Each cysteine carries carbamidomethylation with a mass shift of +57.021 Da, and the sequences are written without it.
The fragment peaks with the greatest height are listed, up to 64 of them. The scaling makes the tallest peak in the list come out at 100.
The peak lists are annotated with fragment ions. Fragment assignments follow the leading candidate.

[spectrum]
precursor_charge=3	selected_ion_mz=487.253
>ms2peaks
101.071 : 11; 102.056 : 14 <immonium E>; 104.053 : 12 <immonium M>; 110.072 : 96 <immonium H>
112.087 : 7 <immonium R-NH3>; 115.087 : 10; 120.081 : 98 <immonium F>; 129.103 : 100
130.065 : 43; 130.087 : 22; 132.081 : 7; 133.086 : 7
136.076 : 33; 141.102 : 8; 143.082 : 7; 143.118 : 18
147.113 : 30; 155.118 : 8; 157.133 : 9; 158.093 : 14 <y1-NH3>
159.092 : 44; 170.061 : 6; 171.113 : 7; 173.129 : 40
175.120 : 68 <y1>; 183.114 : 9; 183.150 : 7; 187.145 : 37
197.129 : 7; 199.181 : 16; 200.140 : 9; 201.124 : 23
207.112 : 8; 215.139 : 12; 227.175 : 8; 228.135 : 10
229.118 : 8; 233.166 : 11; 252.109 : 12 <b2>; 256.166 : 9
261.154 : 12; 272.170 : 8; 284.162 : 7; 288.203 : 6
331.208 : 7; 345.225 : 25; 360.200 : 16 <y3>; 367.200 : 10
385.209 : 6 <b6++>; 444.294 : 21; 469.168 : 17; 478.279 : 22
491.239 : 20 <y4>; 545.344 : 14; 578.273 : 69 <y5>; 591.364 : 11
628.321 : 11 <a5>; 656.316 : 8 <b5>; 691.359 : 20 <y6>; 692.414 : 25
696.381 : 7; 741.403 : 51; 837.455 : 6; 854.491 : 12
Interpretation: HNKEFLLSMANR
Estimated confidence: secure, 99%
Next best: none found
Mods: none
Formula: C63H102N20O18S
Theoretical neutral mass: 1458.7402 Da
Backbone bonds with an ion: 7 of 11
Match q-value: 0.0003
Protein: Peptidyl-prolyl cis-trans isomerase G (PPIG, Q13427)
Residues: 104-115
Species: Homo sapiens
Neutral mass: 1458.737 Da

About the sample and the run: Sampled organism(s): Homo sapiens. Experimental condition: strain: HCT116 RAD21-mAID-mClover OsTIR1; material: chromatin-bound protein immunoprecipitate. Digestion of the proteins employed trypsin. Which instrument? Q Exactive. Processing: isotope clusters collapsed and converted to charge 1; other peaks left as measured.